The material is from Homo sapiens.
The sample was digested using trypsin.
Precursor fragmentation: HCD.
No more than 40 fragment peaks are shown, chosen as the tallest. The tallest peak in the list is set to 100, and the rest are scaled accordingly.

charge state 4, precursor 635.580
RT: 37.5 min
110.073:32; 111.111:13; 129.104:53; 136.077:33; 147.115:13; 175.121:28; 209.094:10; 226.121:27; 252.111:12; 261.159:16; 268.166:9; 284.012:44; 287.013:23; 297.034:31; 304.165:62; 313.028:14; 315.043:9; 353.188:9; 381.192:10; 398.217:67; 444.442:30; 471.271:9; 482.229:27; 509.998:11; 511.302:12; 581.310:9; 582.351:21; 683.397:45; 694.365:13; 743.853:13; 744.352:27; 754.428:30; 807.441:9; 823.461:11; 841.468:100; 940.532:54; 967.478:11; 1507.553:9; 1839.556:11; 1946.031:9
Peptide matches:
1. DKALQHMAAM[+15.9949]SSAQIVSATAIHNK, toss-up
2. DKALQHM[+15.9949]AAMSSAQIVSATAIHNK, toss-up
From protein: Transcriptional enhancer factor TEF-1 (TEAD1, P28347)
Assignments for the first candidate:
m/z 841.468: y8+
m/z 398.217: y3+
m/z 940.532: y9+
m/z 129.104: y1-H2O+
m/z 683.397: y6+
m/z 110.073: imm. H
m/z 754.428: y7+
m/z 226.121: b2-H2O+
m/z 582.351: y5+
m/z 261.159: y2+
m/z 743.853: b14++
m/z 147.115: y1+
m/z 252.111: internal-HN
m/z 511.302: y4+
m/z 823.461: y8-H2O+
m/z 381.192: y3-NH3+